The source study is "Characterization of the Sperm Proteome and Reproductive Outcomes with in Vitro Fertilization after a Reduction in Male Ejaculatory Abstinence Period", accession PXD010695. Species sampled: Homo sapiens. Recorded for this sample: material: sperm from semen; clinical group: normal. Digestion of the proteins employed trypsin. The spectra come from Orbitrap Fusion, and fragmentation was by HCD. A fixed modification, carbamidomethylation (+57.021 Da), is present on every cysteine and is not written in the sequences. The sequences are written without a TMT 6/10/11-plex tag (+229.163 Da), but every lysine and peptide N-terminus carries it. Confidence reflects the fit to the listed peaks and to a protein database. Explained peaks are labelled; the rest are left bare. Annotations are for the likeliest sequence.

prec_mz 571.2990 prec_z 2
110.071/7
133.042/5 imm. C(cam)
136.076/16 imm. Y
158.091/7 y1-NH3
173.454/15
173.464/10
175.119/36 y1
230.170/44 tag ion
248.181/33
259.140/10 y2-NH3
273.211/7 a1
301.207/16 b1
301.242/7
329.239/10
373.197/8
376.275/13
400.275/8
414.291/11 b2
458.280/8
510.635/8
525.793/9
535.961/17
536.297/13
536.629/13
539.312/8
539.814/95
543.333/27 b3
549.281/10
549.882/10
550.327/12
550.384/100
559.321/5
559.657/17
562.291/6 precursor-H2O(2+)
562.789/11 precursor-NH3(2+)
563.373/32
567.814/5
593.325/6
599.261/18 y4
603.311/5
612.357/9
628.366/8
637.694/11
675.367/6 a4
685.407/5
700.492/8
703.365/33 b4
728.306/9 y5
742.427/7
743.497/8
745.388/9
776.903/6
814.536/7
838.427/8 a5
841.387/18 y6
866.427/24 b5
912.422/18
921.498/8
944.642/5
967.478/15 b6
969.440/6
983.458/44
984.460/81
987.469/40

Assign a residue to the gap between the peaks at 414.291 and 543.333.
The distance between the peaks is 129.042, which fits the residue mass of glutamate (E), 129.043.

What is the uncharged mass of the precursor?
Evaluating 2 × (m/z − 1.00728) gives 1140.583 Da.

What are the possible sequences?
AIECYTR - very strong

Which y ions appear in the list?
y1, y4, y5 and y6.

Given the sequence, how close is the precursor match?
Calculation gives m/z 571.2973, hence an error of +3.0 ppm.

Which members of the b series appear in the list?
b1, b2, b3, b4, b5 and b6.

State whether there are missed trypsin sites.
It has none.